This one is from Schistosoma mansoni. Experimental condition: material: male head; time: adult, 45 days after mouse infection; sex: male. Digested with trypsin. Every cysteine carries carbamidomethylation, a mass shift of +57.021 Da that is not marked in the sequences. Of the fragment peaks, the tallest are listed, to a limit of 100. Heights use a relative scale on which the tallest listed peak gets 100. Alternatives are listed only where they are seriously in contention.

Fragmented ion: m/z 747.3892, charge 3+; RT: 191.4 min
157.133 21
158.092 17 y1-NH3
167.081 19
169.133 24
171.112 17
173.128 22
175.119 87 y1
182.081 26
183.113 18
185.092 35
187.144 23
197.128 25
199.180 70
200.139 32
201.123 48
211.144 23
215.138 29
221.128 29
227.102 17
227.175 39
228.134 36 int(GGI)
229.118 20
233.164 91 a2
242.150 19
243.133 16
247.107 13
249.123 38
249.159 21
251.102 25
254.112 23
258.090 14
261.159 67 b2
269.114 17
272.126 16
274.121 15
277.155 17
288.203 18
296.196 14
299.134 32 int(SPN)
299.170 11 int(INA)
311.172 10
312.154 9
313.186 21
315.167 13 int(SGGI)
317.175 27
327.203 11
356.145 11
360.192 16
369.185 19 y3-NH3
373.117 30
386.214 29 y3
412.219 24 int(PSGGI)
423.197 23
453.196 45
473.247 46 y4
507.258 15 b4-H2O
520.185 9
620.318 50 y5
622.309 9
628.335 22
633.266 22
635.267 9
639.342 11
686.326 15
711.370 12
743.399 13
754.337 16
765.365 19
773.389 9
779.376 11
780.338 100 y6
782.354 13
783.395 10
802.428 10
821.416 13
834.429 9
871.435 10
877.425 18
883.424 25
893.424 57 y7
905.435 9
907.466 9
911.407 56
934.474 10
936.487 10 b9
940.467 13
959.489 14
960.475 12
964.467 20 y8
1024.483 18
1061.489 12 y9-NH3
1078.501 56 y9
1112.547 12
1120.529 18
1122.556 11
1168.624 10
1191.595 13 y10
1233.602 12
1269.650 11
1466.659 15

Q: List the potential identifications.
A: FLYTLPSGGIINALCFSPNR (confidence 99%)

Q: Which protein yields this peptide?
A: Small ribosomal subunit protein RACK1 (Q8T6T3), residues 226 to 245; number of other genes with the same peptide: 1.